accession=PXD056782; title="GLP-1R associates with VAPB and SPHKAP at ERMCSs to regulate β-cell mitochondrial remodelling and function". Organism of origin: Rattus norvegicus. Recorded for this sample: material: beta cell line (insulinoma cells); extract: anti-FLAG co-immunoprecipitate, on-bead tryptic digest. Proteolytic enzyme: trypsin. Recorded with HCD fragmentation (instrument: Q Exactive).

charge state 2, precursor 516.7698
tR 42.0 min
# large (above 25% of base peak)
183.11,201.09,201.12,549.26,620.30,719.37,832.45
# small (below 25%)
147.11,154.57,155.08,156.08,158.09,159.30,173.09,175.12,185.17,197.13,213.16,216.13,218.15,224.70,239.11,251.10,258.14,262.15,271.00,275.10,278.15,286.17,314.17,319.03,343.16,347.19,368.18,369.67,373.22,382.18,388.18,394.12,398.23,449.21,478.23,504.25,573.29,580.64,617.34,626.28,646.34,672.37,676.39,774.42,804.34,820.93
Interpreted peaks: y1 +R (175.12), y2 +S (262.15), y4 +SE (478.23), y5 +A (549.26), y6 +A (620.30), y7 +V (719.37), y8 +I (832.45), b2 +AE (201.09), b3 +I (314.17), y1-NH3 (158.09), a2 (173.09), a3 (286.17), internal-IV-CO (185.17), internal-IV (213.16)
Assignment: AEIVAASESR
Confidence: near certain
Monoisotopic mass: 1031.5247 Da
Mass error: +0.3 ppm
Share of listed intensity explained: 58%
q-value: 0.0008
Precursor neutral mass: 1031.525 Da